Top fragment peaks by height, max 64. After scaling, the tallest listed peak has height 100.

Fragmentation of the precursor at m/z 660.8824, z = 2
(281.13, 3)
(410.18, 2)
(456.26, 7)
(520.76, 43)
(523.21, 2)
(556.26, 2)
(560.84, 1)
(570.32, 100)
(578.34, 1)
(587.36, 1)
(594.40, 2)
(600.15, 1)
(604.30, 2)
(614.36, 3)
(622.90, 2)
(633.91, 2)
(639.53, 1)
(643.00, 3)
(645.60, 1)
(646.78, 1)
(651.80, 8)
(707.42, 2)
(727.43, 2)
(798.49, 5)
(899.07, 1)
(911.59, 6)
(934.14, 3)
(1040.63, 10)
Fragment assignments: 1040.63 (b8); 911.59 (b7); 798.49 (b6); 614.36 (b4); 727.43 (b5); 410.18 (y3); 707.42 (y6)
Possible peptides:
1) [TMT6plex]-DVGILALEVY | 90%
Modifications: a TMT 6/10/11-plex tag on the N-terminus; Elemental formula: C59[13C]4H102N11[15N]O18; Calculated monoisotopic mass: 1319.7540 Da; Error: -2.8 ppm; Intensity explained: 14%; Bond coverage: 5 of 9; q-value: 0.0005; Taxon: Rattus norvegicus; Peptide ends: one end was not made by the enzyme; Order taken from the database: D1-I4, V9-Y10

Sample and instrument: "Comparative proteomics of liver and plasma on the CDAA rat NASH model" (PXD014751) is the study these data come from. The sample is from Rattus norvegicus. Experimental condition: strain: Han Wistar (RjHan:WI); time: 12 weeks on diet; diet: CDAA and CSAA animals mixed in one TMT plex. Digestion of the proteins employed trypsin. Fragmentation was carried out by CID, with Orbitrap Fusion Lumos as the instrument.